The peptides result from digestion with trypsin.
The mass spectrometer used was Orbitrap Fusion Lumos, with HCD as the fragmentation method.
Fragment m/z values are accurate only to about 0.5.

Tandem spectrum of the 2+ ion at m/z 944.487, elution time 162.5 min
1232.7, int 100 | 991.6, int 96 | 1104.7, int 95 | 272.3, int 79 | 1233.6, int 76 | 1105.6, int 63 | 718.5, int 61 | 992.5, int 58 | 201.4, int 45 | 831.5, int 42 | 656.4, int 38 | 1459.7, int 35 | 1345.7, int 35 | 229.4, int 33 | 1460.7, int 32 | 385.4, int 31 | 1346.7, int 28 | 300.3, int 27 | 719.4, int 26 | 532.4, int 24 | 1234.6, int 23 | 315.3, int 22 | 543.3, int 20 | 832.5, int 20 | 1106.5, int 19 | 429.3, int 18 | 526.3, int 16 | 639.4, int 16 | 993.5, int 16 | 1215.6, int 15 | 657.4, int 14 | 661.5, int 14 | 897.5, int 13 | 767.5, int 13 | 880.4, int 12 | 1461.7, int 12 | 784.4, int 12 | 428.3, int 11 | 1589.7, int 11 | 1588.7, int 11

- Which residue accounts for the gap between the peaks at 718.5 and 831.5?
  The spacing of 113.0 matches leucine or isoleucine (L/I), whose residue mass is 113.1.

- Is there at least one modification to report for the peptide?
  Yes, record carbamidomethylation on C9.

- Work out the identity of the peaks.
  y10 1232.7, y8 991.6, y9 1104.7, y2 or a3 272.3, y10 M+1 1233.6, y9 M+1 1105.6, y6 718.5, y8 M+1 992.5, a2 201.4, y7 831.5, b6 656.4, y12 1459.7, y11 1345.7, b2 229.4, y12 M+1 1460.7, y3 385.4, y11 M+1 1346.7, b3 300.3, y6 M+1 719.4, y4 532.4, b5 543.3, y7 M+1 832.5, b4 429.3, b5-NH3 526.3, b6-NH3 639.4, b6 M+1 657.4, y5 661.5, b8 897.5, b7-NH3 767.5, b8-NH3 880.4, b7 784.4, y13 M+1 1589.7, y13 1588.7

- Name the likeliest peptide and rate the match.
  DIAENLQLC(+57.02)LGEFLPR - high, 99%

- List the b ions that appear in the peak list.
  b2, b3, b4, b5, b6, b7 and b8.

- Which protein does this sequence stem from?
  Ubiquitin carboxyl-terminal hydrolase 28 (Usp28, Q5I043), residues 991 to 1006.

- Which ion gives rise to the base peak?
  Assignment for m/z 1232.7: y10, i.e. the last 10 residues (QLCLGEFLPR), charge 1+.

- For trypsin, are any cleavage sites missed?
  No, none.